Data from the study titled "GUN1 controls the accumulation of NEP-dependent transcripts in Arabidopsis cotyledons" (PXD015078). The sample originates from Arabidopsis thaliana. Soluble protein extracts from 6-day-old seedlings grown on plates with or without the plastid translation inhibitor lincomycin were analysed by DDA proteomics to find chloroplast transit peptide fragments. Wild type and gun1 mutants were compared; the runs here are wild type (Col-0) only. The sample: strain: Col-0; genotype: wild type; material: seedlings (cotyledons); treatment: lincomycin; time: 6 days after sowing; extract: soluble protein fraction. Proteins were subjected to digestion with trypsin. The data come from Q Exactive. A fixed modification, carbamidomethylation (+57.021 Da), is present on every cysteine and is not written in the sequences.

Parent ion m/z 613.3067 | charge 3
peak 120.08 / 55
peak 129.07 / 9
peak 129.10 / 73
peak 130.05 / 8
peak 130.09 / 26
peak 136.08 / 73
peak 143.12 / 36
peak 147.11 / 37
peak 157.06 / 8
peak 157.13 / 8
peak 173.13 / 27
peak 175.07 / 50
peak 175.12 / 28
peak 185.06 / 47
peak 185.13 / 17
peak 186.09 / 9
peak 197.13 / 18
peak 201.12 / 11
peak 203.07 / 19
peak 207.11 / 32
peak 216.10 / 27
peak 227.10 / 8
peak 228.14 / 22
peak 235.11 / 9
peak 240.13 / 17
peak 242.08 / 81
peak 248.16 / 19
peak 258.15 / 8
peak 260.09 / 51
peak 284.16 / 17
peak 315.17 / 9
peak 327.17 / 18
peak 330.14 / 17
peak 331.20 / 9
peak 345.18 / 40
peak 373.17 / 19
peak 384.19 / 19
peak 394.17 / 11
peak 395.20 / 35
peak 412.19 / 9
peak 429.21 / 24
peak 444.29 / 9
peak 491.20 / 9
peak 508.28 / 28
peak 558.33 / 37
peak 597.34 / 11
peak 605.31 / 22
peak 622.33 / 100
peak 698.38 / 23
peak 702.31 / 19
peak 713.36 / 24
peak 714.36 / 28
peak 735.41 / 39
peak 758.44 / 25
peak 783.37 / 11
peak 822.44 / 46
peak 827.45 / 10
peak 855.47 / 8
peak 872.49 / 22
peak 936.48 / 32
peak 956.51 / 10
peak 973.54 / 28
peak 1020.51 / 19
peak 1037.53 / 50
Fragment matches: 147.11 (y1), 248.16 (y2), 395.20 (y3), 508.28 (y4), 622.33 (y5), 735.41 (y6), 822.44 (y7), 936.48 (y8), 1037.53 (y9), 203.07 (b2), 260.09 (b3), 373.17 (b4), 702.31 (b8), 129.10 (y1-H2O), 130.09 (y1-NH3), 331.20 (y3-CH4SO), 444.29 (y4-CH4SO), 558.33 (y5-CH4SO), 605.31 (y5-NH3), 758.44 (y7-CH4SO), 872.49 (y8-CH4SO), 973.54 (y9-CH4SO), 1020.51 (y9-NH3), 185.06 (b2-H2O), 242.08 (b3-H2O), 412.19 (b5-H2O), 783.37 (b9-H2O), 175.07 (a2), 345.18 (a4), 173.13 (internal VT-CO), 186.09 (internal QG), 201.12 (internal VT), 216.10 (internal SQ), 228.14 (internal IN), 240.13 (internal SGI-H2O), 258.15 (internal SGI), 315.17 (internal VTN), 330.14 (internal GSQG), 429.21 (internal NSIN)
Peptide candidates:
* DSGIGSQGVTNSINLM[Oxidation]TK - 99%
Modified residues: oxidation on M16 | Elemental formula: C74H128N22O30S | Calculated mass: 1836.8887 Da | Error: +5.2 ppm | Explained intensity: 70% | Cleavages seen: 13 of 17 | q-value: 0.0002 | Order not shown by the fragments: D1-S2, G5-G8